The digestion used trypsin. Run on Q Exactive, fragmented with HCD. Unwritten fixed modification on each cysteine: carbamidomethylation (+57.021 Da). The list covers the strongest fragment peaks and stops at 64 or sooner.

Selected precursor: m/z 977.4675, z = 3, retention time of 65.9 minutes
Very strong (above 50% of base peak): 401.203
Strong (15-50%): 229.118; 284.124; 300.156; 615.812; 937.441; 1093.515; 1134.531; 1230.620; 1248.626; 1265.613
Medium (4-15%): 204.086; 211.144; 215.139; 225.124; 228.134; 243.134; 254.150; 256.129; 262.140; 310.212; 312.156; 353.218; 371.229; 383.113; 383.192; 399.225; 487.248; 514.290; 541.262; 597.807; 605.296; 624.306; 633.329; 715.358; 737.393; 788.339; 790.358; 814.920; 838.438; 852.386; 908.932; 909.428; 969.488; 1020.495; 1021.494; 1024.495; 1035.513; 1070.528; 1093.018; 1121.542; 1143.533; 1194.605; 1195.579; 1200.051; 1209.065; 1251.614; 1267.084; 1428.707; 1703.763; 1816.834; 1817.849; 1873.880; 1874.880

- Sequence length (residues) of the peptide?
  Residue count: 27.

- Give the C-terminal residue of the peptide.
  Valine [V].

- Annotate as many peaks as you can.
  401.203 = y4; 284.124 = internal PGE; 300.156 = internal EGI; 1265.613 = b23²⁺; 1248.626 = b12-NH3; 229.118 = y2-H2O; 1093.515 = b20²⁺ 13C; 937.441 = b17²⁺; 1134.531 = b21-H2O²⁺; 852.386 = b15²⁺; 1209.065 = b22²⁺; 1143.533 = b21²⁺; 1035.513 = b19²⁺; 909.428 = b16²⁺ 13C; 1703.763 = b15; 1200.051 = b22-H2O²⁺; 254.150 = internal GPV; 541.262 = b10²⁺; 1194.605 = b11; 624.306 = b5; 1093.018 = b20²⁺; 737.393 = b6; 215.139 = internal LT; 1874.880 = b17 13C; 1817.849 = b16 13C; 1024.495 = b9; 383.192 = y4-H2O; 514.290 = y5; 1428.707 = b13; 312.156 = internal PVD; 633.329 = b12²⁺; 838.438 = b7; 487.248 = b4; 908.932 = b16²⁺; 211.144 = internal LP; 597.807 = b11²⁺; 1816.834 = b16; 1873.880 = b17

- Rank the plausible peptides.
  - RCVAHLTGEGIAYCDLGPVDTMLPGEV | confident

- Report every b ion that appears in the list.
  b4, b5, b6, b7, b9, b10, b11, b12, b13, b15, b16, b17, b19, b20, b21, b22 and b23.